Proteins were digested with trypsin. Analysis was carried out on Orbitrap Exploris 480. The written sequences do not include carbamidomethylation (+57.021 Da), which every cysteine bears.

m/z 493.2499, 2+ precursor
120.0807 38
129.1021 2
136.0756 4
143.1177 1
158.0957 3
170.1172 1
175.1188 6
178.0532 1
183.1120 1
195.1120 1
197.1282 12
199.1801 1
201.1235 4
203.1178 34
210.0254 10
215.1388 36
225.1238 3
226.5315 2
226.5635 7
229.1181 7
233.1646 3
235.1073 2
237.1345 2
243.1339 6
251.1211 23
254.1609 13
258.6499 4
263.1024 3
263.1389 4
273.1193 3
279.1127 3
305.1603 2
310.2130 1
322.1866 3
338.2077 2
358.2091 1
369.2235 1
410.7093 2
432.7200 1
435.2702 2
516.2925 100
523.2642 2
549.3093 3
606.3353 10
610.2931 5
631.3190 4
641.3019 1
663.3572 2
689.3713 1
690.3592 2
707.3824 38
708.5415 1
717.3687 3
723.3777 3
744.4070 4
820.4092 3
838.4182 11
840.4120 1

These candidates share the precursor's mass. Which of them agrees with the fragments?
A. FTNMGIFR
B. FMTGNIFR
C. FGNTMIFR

B, FMTGNIFR. b and y ions matched: 4 for A, 8 for B and 4 for C.

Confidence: 99%
Assignments:
F immonium: 120.0807
y1: 175.1188
a2: 251.1211
internal-TGN: 273.1193
b2: 279.1127
y2-NH3: 305.1603
y2: 322.1866
y7-H2O 2+: 410.7093
y3: 435.2702
y4: 549.3093
y5: 606.3353
y6-H2O: 689.3713
y6-NH3: 690.3592
y6: 707.3824
y7-H2O: 820.4092
y7: 838.4182